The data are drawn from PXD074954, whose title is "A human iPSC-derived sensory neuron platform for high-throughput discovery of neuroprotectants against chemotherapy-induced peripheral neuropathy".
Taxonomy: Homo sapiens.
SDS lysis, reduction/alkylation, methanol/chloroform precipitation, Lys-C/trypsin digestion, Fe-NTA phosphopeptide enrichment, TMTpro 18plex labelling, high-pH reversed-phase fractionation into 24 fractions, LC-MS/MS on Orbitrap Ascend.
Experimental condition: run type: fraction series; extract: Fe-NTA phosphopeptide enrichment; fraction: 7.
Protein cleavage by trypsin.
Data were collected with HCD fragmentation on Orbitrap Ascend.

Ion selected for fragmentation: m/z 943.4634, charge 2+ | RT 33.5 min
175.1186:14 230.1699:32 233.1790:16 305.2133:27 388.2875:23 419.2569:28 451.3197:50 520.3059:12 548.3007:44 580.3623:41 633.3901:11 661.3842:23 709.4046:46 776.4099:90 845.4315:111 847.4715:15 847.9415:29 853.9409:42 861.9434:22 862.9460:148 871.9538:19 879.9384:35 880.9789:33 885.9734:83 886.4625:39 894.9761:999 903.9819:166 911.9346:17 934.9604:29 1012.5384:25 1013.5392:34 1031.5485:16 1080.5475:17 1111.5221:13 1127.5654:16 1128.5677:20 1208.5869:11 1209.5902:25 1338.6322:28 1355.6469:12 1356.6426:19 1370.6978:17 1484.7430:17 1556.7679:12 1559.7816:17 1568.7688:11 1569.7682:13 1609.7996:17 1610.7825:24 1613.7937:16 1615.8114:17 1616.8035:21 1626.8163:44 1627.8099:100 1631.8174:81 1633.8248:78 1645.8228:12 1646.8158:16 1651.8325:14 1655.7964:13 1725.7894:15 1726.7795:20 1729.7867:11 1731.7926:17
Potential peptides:
1) [TMTpro]-NELDS[Phospho]PHEEK[TMTpro] (confidence 0.99)
Modifications: a TMTpro tag on the N-terminus, phosphorylation on S5 and a TMTpro tag on K10 | Molecular formula: C65[13C]14H127N16[15N]4O30P | Precursor error: +0.4 ppm | Bonds covered: 7 of 9 | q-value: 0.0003 | Protein match: tRNA methyltransferase 10 homolog A (TRMT10A, Q8TBZ6) | Residues: 314-323 | Species: Homo sapiens | Measured neutral mass: 1884.912 Da
Marked peaks:
305.2133  tag ion
419.2569  b1
451.3197  y1
520.3059  a2
548.3007  b2
580.3623  y2
633.3901  a3
661.3842  b3
709.4046  y3
776.4099  b4
845.4315  b5-H3PO4
1012.5384  y6-H3PO4
1127.5654  y7-H3PO4
1128.5677  y7-H3PO4 M+1
1208.5869  b8-H3PO4
1338.6322  y8